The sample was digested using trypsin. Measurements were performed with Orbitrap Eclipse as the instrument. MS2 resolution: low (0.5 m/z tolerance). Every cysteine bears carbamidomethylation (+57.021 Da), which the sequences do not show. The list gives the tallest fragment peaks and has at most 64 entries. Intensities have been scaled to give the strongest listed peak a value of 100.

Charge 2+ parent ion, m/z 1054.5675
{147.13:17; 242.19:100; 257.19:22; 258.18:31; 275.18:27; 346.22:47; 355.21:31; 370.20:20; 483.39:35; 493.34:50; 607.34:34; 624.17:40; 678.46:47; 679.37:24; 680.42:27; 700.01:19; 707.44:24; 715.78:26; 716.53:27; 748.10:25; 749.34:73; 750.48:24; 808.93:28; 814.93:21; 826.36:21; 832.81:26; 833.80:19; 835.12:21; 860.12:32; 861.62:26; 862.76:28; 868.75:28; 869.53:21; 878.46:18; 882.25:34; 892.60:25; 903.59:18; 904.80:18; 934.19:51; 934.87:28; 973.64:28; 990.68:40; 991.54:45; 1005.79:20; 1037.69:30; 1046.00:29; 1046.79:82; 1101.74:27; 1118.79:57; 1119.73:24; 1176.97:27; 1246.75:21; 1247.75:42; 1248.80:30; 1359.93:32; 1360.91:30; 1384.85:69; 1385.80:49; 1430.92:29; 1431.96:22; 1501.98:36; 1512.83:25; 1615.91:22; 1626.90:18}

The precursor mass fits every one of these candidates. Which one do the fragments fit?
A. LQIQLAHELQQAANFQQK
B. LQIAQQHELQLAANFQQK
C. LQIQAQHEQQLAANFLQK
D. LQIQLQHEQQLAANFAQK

D fits best. How many b and y ions does each candidate match? 8 for A, 5 for B, 7 for C and 27 for D.

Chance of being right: 99%
Marked peaks:
| m/z | ion |
|---|---|
| 147.13 | y1 |
| 275.18 | y2 |
| 346.22 | y3 |
| 493.34 | y4 |
| 607.34 | y5 |
| 678.46 | y6 |
| 749.34 | y7 |
| 862.76 | y8 |
| 1118.79 | y10 |
| 1247.75 | y11 |
| 1384.85 | y12 |
| 1512.83 | y13 |
| 934.19 | y16^2 |
| 242.19 | b2 |
| 355.21 | b3 |
| 483.39 | b4 |
| 861.62 | b7 |
| 1246.75 | b10 |
| 1359.93 | b11 |
| 1430.92 | b12 |
| 1501.98 | b13 |
| 1615.91 | b14 |
| 882.25 | b15^2 |
| 257.19 | y2-18 |
| 748.10 | y13-18^2 |
| 868.75 | y15-18^2 |
| 707.44 | b6-17 |
| 624.17 | b10^2 or y11^2 |
| 973.64 | b8-17 or y9-17 |
| 990.68 | y9 or b8 |
| 1101.74 | b9-17 or y10-17 |
| 1046.00 | prec-18^2 |
| 679.37 | y6 iso1 |
| 750.48 | y7 iso1 |
| 1119.73 | y10 iso1 |
| 1248.80 | y11 iso1 |
| 1360.91 | b11 iso1 |
| 1385.80 | y12 iso1 |
| 1431.96 | b12 iso1 |